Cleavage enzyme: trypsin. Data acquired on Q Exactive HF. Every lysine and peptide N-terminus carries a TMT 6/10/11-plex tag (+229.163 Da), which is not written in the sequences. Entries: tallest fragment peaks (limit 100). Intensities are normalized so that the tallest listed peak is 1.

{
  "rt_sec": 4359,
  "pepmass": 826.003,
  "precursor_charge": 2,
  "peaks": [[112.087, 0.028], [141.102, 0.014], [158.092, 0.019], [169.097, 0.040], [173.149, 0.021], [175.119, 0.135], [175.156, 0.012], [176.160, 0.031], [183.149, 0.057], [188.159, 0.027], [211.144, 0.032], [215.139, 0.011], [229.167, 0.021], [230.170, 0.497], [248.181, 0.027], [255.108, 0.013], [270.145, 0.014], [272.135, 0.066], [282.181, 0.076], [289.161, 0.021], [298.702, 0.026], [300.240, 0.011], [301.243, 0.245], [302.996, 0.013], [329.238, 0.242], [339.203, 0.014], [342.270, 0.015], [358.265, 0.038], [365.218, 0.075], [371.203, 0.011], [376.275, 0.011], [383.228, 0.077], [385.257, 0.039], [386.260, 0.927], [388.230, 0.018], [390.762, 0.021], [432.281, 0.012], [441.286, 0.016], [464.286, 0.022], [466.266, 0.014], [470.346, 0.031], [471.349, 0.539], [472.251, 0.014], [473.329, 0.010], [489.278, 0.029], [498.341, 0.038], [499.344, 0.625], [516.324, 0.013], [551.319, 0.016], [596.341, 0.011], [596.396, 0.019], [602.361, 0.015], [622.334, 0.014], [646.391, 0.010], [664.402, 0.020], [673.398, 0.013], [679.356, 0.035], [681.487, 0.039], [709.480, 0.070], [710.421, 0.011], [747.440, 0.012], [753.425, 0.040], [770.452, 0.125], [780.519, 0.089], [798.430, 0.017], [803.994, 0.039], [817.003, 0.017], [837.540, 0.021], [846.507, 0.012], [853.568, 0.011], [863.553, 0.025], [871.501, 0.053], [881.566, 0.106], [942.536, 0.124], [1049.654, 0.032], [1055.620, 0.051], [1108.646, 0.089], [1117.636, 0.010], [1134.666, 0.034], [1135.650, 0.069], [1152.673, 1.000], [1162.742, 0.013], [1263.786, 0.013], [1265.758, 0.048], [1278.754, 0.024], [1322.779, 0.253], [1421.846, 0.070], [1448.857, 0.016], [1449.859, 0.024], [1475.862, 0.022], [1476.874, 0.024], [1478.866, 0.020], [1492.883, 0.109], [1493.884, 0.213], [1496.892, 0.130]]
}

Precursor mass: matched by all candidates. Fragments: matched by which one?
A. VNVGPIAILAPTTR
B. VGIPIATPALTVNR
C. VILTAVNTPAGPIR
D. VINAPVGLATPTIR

Final answer: B, VGIPIATPALTVNR. Matched b and y fragment ions: 4 for A, 23 for B, 5 for C and 5 for D.

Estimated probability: 99%
Assignments: {"112.087": "imm. R-17", "141.102": "int. PA-28", "158.092": "y1-17", "169.097": "int. PA", "175.119": "y1", "183.149": "int. IP-28", "211.144": "int. IP", "215.139": "int. LT", "230.170": "tag ion", "270.145": "int. ATP", "272.135": "y2-17", "282.181": "int. PIA", "289.161": "y2", "301.243": "a1", "329.238": "b1", "358.265": "a2", "371.203": "y3-17", "383.228": "int. PIAT", "386.260": "b2", "388.230": "y3", "471.349": "a3", "472.251": "y4-17", "489.278": "y4", "499.344": "b3", "551.319": "int. PIATPA", "596.341": "int. PALTVN", "596.396": "b4", "602.361": "y5", "673.398": "y6", "681.487": "a5", "709.480": "b5", "753.425": "y7-17", "770.452": "y7", "780.519": "b6", "817.003": "parent-18^2", "853.568": "a7", "863.553": "b7-18", "871.501": "y8", "881.566": "b7", "942.536": "y9", "1049.654": "b9", "1055.620": "y10", "1134.666": "y11-18", "1135.650": "y11-17", "1152.673": "y11", "1162.742": "b10", "1263.786": "b11", "1265.758": "y12", "1322.779": "y13"}